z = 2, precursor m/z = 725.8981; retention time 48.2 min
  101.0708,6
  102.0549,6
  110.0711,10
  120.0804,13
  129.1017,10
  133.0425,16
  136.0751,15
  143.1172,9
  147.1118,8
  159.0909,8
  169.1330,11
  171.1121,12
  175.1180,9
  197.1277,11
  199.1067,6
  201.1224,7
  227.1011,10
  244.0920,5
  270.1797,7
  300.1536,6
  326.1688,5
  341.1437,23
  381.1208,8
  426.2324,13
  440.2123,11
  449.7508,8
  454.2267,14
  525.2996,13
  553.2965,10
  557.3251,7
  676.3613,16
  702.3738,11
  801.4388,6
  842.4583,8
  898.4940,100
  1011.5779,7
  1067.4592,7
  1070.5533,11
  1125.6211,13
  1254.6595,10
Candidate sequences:
* VPENLPVGEEVLR 0.99
Molecular formula: C64H107N17O21; Monoisotopic mass: 1449.7827 Da; Error: -0.8 ppm; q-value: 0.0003; Observed mass: 1449.782 Da; Residues the ladder does not order: G8-L12
What each peak is: y1+ = 175.12, y6+ = 702.37, y7+ = 801.44, y8+ = 898.49, y8++ = 449.75, y9+ = 1011.58, y10+ = 1125.62, y11+ = 1254.66, y12++ = 676.36, b2+ = 197.13, b3+ = 326.17, b4+ = 440.21, b5+ = 553.30, a2+ = 169.13, a5+ = 525.30, PE-CO internal = 199.11, PE internal = 227.10, EN internal = 244.09, PEN internal = 341.14, PENL internal = 454.23, imm(E) = 102.05

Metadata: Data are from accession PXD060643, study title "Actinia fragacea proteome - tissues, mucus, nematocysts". The sample originates from Actinia fragacea. Sample conditions: extract: SDT buffer protein extract, trypsin digest. Protein digestion was performed with trypsin. Acquisition instrument: Q Exactive HF.